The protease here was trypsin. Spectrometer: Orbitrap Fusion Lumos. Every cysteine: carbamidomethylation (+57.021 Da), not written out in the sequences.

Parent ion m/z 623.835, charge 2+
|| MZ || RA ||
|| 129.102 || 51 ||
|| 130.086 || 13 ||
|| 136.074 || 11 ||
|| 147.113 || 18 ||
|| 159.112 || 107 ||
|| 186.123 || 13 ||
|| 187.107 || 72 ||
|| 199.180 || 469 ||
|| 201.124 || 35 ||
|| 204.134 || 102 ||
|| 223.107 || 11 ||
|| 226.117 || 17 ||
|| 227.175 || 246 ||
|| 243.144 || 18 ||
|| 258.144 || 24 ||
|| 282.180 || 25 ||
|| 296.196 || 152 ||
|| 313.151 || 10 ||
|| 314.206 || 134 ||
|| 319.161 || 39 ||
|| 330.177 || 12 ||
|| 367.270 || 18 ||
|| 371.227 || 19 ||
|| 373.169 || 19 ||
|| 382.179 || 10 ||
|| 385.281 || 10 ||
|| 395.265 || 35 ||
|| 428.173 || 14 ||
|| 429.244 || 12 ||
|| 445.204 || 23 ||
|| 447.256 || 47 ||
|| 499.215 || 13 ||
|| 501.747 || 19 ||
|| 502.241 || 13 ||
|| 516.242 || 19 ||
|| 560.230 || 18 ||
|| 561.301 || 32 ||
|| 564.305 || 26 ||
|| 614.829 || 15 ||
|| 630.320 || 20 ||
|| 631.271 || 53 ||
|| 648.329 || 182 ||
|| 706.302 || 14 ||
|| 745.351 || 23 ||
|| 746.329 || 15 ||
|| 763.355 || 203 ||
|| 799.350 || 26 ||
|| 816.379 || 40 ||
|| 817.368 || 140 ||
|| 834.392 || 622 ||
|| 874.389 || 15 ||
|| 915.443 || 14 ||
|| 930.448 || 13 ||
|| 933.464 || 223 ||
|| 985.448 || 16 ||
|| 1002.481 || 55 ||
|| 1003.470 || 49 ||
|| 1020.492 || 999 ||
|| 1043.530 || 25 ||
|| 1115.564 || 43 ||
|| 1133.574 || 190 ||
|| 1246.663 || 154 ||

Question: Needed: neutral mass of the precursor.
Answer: Take the m/z, subtract 1.00728, multiply what remains by 2, and you get 1245.655 Da.

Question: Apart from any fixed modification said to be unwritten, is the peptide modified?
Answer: No modification to report.

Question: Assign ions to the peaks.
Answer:
129.102 → y1-H2O
130.086 → y1-NH3
147.113 → y1
186.123 → y2-H2O
187.107 → y2-NH3
199.180 → a2
201.124 → internal LS
204.134 → y2
227.175 → b2
243.144 → internal NK
258.144 → internal SVA
296.196 → b3-H2O
314.206 → b3
319.161 → y3
330.177 → internal SNK
371.227 → internal LSVA
373.169 → internal SVAD
382.179 → y7^2
395.265 → b4-H2O
429.244 → y4-H2O
445.204 → internal DSNK
447.256 → y4
501.747 → y10-H2O^2
502.241 → y10-NH3^2
561.301 → y5
614.829 → prec-H2O^2
630.320 → y6-H2O
648.329 → y6
745.351 → y7-H2O
746.329 → y7-NH3
763.355 → y7
816.379 → y8-H2O
817.368 → y8-NH3
834.392 → y8
915.443 → y9-H2O
933.464 → y9
1002.481 → y10-H2O
1003.470 → y10-NH3
1020.492 → y10
1043.530 → b10
1115.564 → y11-H2O
1133.574 → y11
1246.663 → prec

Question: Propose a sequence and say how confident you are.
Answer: ILSVADSNKDGK - almost certain